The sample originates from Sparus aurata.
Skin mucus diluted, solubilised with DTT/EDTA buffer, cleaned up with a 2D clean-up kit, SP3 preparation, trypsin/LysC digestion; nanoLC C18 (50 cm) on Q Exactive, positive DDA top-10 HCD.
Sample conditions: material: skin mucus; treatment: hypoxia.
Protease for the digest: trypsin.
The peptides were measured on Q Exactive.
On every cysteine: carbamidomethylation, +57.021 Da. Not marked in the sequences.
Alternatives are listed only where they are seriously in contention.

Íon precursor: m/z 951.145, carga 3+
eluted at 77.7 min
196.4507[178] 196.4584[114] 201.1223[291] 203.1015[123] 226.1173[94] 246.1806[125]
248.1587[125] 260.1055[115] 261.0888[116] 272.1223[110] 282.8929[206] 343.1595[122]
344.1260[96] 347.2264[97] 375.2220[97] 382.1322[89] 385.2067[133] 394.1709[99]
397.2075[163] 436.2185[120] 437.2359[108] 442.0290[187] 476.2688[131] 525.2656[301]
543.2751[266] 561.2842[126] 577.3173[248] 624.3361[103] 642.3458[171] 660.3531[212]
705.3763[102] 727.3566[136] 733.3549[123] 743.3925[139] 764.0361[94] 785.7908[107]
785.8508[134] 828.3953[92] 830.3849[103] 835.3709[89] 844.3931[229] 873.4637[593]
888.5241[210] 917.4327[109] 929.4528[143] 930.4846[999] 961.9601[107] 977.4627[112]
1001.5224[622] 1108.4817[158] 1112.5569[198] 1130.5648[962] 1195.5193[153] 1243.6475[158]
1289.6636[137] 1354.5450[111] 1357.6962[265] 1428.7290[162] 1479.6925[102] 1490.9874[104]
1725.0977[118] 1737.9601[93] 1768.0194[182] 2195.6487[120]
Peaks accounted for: 246.1806 y2 +VK, 375.2220 y3 +E, 476.2688 y4 +T, 577.3173 y5 +T, 705.3763 y6 +Q, 873.4637 y8 +PA, 437.2359 y8++, 930.4846 y9 +G, 1001.5224 y10 +A, 1130.5648 y11 +E, 1243.6475 y12 +I, 1357.6962 y13 +N, 1428.7290 y14 +A, 201.1223 b2 +SL, 561.2842 b6, 660.3531 b7 +V, 1112.5569 y11-H2O, 385.2067 b4-H2O, 543.2751 b6-H2O, 642.3458 b7-H2O, 743.3925 b8-H2O, 203.1015 internal-TT, 226.1173 internal-AGP
Top hit: SLTTSAVTTTSGSASAANIEAGPAQTTEVK
ID confidence: 0.99
Mods: none
Molecular formula: C117H199N33O49
Calculated monoisotopic mass: 2850.4094 Da
Intensity explained: 54%
Cleavages seen: 15 of 29
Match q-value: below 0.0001
Protein: Paired amphipathic helix protein Sin3b (SIN3B, A0A671YQZ5)
Taxon: Sparus aurata
Residues whose order the peaks leave open: S1-L2, T3-A6, T8-A16, P23-A24, V29-K30